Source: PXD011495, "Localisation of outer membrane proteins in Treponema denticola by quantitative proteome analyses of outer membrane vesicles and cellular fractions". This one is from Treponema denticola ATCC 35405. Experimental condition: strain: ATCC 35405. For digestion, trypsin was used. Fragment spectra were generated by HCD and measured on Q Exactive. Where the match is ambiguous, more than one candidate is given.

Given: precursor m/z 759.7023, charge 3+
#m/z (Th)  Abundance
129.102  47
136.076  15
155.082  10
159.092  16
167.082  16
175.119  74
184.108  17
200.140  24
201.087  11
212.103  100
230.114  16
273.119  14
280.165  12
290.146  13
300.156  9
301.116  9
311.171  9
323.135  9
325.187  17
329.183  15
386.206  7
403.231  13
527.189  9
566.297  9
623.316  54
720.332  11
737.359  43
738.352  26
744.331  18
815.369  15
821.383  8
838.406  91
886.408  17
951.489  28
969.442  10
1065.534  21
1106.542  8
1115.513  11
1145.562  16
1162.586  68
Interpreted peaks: 212.103: int(PN), 838.406: y7, 175.119: y1, 1162.586: y10, 623.316: y5, 737.359: y6, 951.489: y8, 200.140: b2, 1065.534: y9, 744.331: b6, 184.108: int(PN-CO), 886.408: b8, 325.187: int(PNI), 1145.562: y10-NH3, 159.092: imm. W, 230.114: int(TQ), 329.183: b3, 815.369: b7, 136.076: imm. Y, 273.119: y2-NH3, 290.146: y2, 403.231: y3, 720.332: y6-NH3, 1115.513: b10, 969.442: b9-H2O, 301.116: int(NDA), 566.297: y4, 311.171: b3-H2O, 821.383: y7-NH3, 386.206: y3-NH3
Potential peptides:
1. AKEWNDAATQPNITNGYIDR (confidence 99%)
Mods: none; Calculated monoisotopic mass: 2276.0822 Da; Precursor error: +1.3 ppm; Share of listed intensity explained: 83%; Bonds covered: 15 of 19; Species: Treponema denticola; Residues whose order the peaks leave open: A1-K2, W4-D6, T9-Q10